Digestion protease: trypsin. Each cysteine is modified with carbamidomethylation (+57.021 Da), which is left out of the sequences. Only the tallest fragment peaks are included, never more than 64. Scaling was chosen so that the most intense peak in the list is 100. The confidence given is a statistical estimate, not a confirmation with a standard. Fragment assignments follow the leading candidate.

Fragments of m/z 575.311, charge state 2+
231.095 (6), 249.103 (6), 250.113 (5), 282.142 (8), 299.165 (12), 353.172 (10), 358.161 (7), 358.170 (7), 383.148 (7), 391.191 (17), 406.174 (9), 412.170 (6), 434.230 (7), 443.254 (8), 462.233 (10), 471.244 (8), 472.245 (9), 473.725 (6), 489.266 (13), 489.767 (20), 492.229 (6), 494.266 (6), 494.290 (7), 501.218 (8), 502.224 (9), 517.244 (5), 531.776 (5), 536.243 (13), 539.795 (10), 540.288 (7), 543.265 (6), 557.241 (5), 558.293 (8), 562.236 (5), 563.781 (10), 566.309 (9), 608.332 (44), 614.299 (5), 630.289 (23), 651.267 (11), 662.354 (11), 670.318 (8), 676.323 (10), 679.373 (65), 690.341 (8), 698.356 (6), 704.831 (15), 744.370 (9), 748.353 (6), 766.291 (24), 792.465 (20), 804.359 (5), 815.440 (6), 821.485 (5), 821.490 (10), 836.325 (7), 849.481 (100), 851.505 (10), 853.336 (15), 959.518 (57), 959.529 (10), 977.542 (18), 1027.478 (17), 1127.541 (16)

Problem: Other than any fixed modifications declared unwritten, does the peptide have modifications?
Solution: No reportable modification.

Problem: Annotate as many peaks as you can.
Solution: 358.170 -> b4, 462.233 -> internal-LANY, 471.244 -> b5, 489.266 -> y9++, 494.290 -> y4, 539.795 -> y10++, 566.309 -> precursor-H2O++, 608.332 -> y5, 662.354 -> y6-NH3, 679.373 -> y6, 792.465 -> y7, 849.481 -> y8, 977.542 -> y9

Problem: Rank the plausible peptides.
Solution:
  ATQGLANYIAK, 0.99